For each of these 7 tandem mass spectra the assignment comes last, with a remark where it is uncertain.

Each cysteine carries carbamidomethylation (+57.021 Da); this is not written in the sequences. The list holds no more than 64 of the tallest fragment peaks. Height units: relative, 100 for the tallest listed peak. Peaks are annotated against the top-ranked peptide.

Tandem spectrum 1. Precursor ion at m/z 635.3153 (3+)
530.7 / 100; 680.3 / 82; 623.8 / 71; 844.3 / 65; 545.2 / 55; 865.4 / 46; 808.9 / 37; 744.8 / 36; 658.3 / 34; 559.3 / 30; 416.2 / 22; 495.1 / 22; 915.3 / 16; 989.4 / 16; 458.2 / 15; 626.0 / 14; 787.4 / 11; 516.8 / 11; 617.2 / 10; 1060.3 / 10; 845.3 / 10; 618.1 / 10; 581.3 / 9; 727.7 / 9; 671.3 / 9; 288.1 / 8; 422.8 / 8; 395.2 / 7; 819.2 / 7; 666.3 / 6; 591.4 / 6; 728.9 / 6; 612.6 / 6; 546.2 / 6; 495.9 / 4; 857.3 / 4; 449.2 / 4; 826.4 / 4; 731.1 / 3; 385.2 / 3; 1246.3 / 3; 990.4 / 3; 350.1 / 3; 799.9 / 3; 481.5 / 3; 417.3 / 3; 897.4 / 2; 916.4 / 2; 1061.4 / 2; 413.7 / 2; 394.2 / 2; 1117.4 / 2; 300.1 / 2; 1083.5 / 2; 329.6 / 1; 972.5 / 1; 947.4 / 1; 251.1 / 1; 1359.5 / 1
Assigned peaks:
826.4,y6+
413.7,y6++
989.4,y7+
495.1,y7++
623.8,y9++
416.2,y9+++
787.4,y12++
658.3,b6+
915.3,b8+
458.2,b8++
680.3,y5-H2O+
897.4,b8-H2O+
449.2,b8-H2O++
1060.3,b9-H2O+
530.7,b9-H2O++
559.3,a5+
916.4,b8+ 13C
990.4,y7+ 13C
Leading candidate: SWGQQAQEYQEQK(+4)QR(+6) (prob. 65%) / other (prob. 35%)

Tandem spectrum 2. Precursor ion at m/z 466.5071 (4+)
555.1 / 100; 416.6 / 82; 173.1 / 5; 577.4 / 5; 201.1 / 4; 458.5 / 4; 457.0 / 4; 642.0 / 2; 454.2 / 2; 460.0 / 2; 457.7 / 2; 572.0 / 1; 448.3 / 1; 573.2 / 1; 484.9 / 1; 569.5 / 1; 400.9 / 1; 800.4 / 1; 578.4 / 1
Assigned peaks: no ion series assigned
Leading candidate: no confident match

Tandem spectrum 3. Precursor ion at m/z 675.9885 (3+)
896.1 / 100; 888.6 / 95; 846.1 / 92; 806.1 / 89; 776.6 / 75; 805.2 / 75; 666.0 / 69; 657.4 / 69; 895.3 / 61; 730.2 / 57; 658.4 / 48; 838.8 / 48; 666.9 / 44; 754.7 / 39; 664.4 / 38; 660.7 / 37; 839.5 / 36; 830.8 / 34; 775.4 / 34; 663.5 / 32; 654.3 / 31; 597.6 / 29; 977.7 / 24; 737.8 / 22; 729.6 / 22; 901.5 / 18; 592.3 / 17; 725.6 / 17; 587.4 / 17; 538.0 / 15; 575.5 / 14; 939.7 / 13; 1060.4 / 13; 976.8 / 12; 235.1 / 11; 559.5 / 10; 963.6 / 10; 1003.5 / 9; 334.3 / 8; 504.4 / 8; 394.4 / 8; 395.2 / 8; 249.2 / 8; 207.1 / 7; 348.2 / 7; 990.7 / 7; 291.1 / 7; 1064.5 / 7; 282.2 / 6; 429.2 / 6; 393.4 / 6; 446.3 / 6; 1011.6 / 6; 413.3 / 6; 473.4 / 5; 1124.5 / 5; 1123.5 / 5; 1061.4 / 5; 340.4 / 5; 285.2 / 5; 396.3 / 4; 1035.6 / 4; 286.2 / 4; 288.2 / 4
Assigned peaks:
575.5,y4+
288.2,y4++
775.4,y6+
888.6,y7+
1003.5,y8+
737.8,y12++
977.7,y15++
235.1,b2+
895.3,b7+
207.1,a2+
334.3,b3+ or b5++
Leading candidate: AYVW(diox)DNNKDLAEWLEK (prob. 75%) / other (prob. 25%)

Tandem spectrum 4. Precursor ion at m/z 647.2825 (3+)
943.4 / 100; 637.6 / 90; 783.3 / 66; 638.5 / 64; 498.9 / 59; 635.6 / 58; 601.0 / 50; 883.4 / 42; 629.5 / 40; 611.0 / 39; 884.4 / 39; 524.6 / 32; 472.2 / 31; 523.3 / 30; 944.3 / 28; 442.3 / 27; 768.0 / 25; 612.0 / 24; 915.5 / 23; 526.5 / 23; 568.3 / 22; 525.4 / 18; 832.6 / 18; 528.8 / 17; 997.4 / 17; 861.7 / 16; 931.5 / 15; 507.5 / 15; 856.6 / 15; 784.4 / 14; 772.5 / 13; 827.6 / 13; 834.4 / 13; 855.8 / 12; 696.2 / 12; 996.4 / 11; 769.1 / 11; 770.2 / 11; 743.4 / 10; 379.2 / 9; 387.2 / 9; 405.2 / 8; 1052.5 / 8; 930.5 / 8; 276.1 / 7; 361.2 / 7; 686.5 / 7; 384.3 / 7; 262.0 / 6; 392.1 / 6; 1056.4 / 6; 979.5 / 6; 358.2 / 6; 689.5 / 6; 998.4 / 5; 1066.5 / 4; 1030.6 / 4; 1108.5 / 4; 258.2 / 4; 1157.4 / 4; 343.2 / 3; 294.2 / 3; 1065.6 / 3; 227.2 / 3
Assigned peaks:
276.1,y2+
405.2,y3+
568.3,y4+
696.2,y5+
783.3,y6+
392.1,y6++
943.4,y7+
472.2,y7++
1056.4,y8+
528.8,y8++
743.4,y12++
997.4,b10+
498.9,b10++
1157.4,b11+
258.2,y2-H2O+
387.2,y3-H2O+
979.5,b10-H2O+
784.4,y6+ 13C
944.3,y7+ 13C
998.4,b10+ 13C
Leading candidate: NPGSVAEN(deam)NLCSQYEEK (prob. 55%) / NPGSVAENN(deam)LCSQYEEK (prob. 35%)
The peaks do not settle the modification site.

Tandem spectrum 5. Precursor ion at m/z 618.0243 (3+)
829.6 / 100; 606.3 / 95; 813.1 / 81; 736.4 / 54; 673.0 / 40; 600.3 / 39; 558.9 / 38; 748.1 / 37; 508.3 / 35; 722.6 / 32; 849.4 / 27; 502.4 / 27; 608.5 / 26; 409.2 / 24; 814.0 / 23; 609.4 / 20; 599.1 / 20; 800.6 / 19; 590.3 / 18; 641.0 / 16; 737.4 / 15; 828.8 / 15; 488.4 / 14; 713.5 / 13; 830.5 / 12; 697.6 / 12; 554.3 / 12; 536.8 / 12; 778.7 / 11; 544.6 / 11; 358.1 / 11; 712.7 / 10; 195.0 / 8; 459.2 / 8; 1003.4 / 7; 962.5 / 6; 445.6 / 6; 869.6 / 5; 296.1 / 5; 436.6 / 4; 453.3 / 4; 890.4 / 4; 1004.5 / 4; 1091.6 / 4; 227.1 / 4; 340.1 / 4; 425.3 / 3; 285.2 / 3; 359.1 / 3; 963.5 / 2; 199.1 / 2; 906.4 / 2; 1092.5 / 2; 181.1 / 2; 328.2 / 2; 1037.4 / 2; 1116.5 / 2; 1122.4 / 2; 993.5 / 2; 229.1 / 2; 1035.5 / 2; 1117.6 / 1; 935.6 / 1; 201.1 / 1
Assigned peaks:
181.1,y1+
296.1,y2+
409.2,y3+
508.3,y4+
736.4,y6+
849.4,y7+
425.3,y7++
962.5,y8+
1091.6,y9+
641.0,y11++
697.6,y12++
748.1,y13++
829.6,y14++
599.1,y15+++
195.0,b2+
358.1,b3+
459.2,b4+
890.4,b8+
445.6,b8++
1003.4,b9+
502.4,b9++
1116.5,b10+
558.9,b10++
673.0,b12++
722.6,b13++
340.1,b3-H2O+
554.3,b5-H2O+
713.5,b13-H2O++
359.1,b3+ 13C
737.4,y6+ 13C
963.5,y8+ 13C
1004.5,b9+ 13C
1092.5,y9+ 13C
1117.6,b10+ 13C
Leading candidate: GHYTIGK(+4)EIIDLVLDR(+6) (prob. 99%)
Precursor mass error: +0.6 ppm
Matched intensity: 57%
Order not shown by the fragments: G6-K7, D11-L12

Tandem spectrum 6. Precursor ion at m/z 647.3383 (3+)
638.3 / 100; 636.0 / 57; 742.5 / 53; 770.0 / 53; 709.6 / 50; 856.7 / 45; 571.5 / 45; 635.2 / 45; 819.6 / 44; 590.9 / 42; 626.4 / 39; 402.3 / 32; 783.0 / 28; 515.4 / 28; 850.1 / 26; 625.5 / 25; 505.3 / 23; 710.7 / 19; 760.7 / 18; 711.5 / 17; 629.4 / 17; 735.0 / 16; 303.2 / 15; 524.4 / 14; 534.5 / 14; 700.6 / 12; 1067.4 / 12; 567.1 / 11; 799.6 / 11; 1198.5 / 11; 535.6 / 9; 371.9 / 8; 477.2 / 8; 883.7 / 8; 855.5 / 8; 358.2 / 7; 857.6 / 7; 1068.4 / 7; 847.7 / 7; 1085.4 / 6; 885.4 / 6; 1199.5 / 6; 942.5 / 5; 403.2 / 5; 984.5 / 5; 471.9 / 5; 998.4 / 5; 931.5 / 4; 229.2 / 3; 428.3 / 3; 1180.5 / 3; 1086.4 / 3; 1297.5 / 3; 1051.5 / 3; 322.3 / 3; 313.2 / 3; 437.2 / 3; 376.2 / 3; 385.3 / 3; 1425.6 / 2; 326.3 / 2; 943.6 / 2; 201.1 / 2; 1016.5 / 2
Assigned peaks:
303.2,y2+
402.3,y3+
515.4,y4+
322.3,y5++
742.5,y6+
371.9,y6++
855.5,y7+
428.3,y7++
942.5,y8+
471.9,y8++
709.6,y12++
783.0,y13++
856.7,y14++
229.2,b2+
376.2,b3+
998.4,b8+
1085.4,b9+
1198.5,b10+
1297.5,b11+
1425.6,b12+
770.0,b13++
819.6,b14++
883.7,b15++
625.5,y5-H2O+
700.6,y12-H2O++
358.2,b3-H2O+
505.3,b4-H2O+
1067.4,b9-H2O+
534.5,b9-H2O++
1180.5,b10-H2O+
590.9,b10-H2O++
201.1,a2+
626.4,y5-NH3+ or a5+
403.2,y3+ 13C
943.6,y8+ 13C
1086.4,b9+ 13C
1199.5,b10+ 13C
Leading candidate: EVFFMN(deam)TQSIVQLVQR (prob. 75%) / EVFFMNTQ(deam)SIVQLVQR (prob. 15%)
The peaks do not settle the modification site.

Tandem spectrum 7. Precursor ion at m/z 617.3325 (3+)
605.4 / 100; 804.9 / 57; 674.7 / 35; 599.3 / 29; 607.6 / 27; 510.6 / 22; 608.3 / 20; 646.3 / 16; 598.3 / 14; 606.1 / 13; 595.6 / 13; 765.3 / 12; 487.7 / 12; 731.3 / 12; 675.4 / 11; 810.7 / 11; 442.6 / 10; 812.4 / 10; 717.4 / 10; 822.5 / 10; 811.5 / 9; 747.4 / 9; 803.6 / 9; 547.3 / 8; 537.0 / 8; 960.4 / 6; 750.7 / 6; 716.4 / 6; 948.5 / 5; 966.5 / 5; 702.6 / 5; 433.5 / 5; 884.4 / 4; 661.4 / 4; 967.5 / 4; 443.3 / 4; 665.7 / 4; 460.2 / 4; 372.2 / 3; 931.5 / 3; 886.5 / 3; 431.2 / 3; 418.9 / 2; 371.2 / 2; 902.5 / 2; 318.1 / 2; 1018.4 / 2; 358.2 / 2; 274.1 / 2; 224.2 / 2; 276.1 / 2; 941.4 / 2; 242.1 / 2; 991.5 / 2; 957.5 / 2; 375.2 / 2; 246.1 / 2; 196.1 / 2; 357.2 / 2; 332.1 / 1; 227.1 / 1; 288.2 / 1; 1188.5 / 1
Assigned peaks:
646.3,y4+
747.4,y5+
884.4,y6+
510.6,y7++
674.7,y11++
804.9,y13++
537.0,y13+++
242.1,b2+
358.2,b7++
966.5,b9+
372.2,b3-NH3+
598.3,b6-H2O+
599.3,b6-NH3+
812.4,b8-H2O+
948.5,b9-H2O+
731.3,y12++ or b13-H2O++
Leading candidate: QIFLGGVDK(+8)HTQFWR(+10) (prob. 99%)
Precursor mass error: +0.1 ppm
Matched intensity: 39%
Order not shown by the fragments: Q1-I2, F3-L4, G5-V7, Q12-R15

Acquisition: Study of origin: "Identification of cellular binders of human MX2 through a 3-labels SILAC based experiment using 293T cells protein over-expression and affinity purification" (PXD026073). The sample is from Homo sapiens. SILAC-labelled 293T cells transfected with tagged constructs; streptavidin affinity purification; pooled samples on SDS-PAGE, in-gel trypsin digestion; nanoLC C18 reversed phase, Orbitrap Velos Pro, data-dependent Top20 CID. The enzyme used for digestion was trypsin. What were the spectra measured on? LTQ Orbitrap Velos. Fragments were measured at unit resolution, so match them within 0.5 m/z.